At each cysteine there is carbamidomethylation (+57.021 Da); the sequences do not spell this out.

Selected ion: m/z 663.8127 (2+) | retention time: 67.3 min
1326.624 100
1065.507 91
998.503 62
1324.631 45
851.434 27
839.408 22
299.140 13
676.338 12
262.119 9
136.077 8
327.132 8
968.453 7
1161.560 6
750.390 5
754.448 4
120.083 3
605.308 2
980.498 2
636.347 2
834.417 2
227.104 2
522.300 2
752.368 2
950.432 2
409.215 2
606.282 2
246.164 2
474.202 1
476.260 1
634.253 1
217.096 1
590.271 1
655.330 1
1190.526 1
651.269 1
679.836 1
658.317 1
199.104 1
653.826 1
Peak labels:
476.26,y(4)
605.31,y(5) +E
676.34,y(6) +A
839.41,y(7) +Y
968.45,y(8) +E
1065.51,y(9) +P
590.27,y(10)++ +N
262.12,b(2) +FN
651.27,b(5) +PEY
950.43,y(8)-H2O
634.25,b(5)-NH3
1326.62,parent
120.08,Imm-F
136.08,Imm-Y
Sequence: FNPEYAEMGLR
Confidence: very high
Not ruled out: none
PTMs: none; Elemental formula: C59H87N15O18S; Explained intensity: 57%; Cleavages seen: 7 of 10; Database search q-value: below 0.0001; Observed mass: 1325.611 Da; Order not fixed by the main ion series: M8-R11

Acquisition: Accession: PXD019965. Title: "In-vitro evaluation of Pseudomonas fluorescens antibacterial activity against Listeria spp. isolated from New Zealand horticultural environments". The sample derives from Pseudomonas fluorescens. The protein sample was treated with trypsin for digestion. These spectra were measured on TripleTOF 6600.